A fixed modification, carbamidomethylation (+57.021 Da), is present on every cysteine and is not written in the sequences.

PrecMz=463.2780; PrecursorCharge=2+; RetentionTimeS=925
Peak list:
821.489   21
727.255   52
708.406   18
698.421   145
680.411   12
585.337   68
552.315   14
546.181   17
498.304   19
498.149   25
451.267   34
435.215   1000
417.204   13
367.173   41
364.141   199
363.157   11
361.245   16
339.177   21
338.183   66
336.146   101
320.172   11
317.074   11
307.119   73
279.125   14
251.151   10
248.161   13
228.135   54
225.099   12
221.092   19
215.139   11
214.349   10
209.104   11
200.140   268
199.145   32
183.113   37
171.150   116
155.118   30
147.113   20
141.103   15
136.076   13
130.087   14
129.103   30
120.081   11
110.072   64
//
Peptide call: NIISHITK
Reliability: 99%
Modifications: none | Formula: C41H72N12O12 | Theoretical neutral mass: 924.5393 Da | Mass error: +2.4 ppm | Backbone bonds with an ion: 6 of 7 | Precursor neutral mass: 924.541 Da | Order not fixed by the main ion series: N1-I2
Peaks accounted for:
  200.14 a2
  698.42 y6
  585.34 y5
  338.18 ISH internal
  110.07 imm H
  228.14 b2
  451.27 IISH internal
  129.10 y1-H2O
  147.11 y1
  498.30 y4
  361.25 y3
  130.09 y1-NH3
  248.16 y2
  680.41 y6-H2O
  320.17 ISH-H2O internal

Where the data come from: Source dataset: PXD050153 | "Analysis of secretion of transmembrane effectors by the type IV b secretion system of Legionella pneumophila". Organism: Legionella pneumophila. Proteolysis was carried out with trypsin. Peptides were fragmented with HCD and the spectra were recorded on Q Exactive.